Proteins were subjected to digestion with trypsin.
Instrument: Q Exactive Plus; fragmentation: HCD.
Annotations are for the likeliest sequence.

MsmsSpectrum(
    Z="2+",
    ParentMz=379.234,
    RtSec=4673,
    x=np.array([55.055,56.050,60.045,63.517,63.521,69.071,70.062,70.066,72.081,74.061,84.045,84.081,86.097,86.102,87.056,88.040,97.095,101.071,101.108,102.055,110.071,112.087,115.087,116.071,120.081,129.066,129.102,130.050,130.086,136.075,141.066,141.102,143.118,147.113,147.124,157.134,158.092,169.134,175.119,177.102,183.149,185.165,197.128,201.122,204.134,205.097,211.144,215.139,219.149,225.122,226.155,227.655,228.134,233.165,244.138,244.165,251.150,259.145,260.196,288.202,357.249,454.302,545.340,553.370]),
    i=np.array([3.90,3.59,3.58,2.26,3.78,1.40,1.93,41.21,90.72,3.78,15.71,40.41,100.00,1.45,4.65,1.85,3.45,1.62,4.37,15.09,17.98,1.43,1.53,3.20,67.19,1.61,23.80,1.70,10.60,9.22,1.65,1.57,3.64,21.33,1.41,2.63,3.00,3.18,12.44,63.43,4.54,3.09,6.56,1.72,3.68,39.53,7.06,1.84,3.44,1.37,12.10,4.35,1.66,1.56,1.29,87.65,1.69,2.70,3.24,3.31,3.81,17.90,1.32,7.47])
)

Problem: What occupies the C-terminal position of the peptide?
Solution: Lysine, written K.

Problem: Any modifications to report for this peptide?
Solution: No, none.

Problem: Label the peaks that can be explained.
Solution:
70.066 → immonium P
72.081 → immonium V
84.081 → immonium K-NH3
86.097 → immonium L/I
101.108 → immonium K
120.081 → immonium F
129.102 → y1-H2O
130.086 → y1-NH3
147.113 → y1
169.134 → internal VP-CO
177.102 → a2
183.149 → internal PL-CO
197.128 → internal VP
205.097 → b2
211.144 → internal PL
226.155 → y2-H2O
227.655 → y4++
244.165 → y2
357.249 → y3
454.302 → y4
553.370 → y5

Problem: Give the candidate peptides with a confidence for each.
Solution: GFVPLPK (fairly confident)